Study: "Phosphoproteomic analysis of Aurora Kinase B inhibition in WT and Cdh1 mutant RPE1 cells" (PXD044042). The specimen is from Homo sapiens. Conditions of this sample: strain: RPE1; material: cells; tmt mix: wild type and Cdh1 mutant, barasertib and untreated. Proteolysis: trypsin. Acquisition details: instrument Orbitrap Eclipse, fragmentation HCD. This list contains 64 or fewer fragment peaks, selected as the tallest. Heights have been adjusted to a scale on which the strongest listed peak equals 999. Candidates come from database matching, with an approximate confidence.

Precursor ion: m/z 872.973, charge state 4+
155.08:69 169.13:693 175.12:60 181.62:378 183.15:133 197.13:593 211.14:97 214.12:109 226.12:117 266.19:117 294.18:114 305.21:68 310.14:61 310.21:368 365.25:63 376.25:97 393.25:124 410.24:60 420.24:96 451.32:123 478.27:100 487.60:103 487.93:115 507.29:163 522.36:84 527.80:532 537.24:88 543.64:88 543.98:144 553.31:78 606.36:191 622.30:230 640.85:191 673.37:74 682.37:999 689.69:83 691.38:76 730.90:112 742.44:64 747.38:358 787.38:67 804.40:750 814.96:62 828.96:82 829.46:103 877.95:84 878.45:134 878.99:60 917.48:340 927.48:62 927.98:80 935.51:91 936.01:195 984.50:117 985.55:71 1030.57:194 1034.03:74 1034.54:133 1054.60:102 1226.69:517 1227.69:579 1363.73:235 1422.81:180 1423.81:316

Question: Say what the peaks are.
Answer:
682.37 → b7-H3PO4^2+
804.40 → y8
169.13 → PV-CO internal
197.13 → PV internal
1227.69 → y12 isotope
527.80 → b4^2+
1226.69 → y12
310.21 → PVL internal
747.38 → y7
917.48 → y9
1363.73 → b7-H3PO4
622.30 → b3
936.01 → b12-H3PO4^2+ isotope
1030.57 → y10
640.85 → b6^2+
606.36 → PPVVNV internal
1422.81 → y14
507.29 → PPVVN internal
878.45 → b10^2+ isotope
183.15 → PI-CO internal
1034.54 → b13^2+ isotope
393.25 → PPVV internal
984.50 → b12^2+
294.18 → PPV internal
730.90 → b8-H3PO4^2+
214.12 → VN internal
829.46 → b10-H3PO4^2+ isotope
1054.60 → b4
211.14 → PI internal
420.24 → b1
935.51 → b12-H3PO4^2+
537.24 → y5
877.95 → b10^2+
828.96 → b10-H3PO4^2+
927.98 → b11^2+ isotope
1034.03 → b13^2+
155.08 → GP internal
305.21 → tag ion
787.38 → y8-NH3
927.48 → b11^2+
175.12 → y1
410.24 → PVVN internal

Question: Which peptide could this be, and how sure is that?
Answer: {"(tmtpro)-DSDK(tmtpro)PET(ph)PPVVNVPVPVLIGPISGMSR": 0.99}

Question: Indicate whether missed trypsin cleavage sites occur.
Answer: Zero missed sites.

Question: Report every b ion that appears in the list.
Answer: b1, b3, b4, b6, b10, b11, b12 and b13.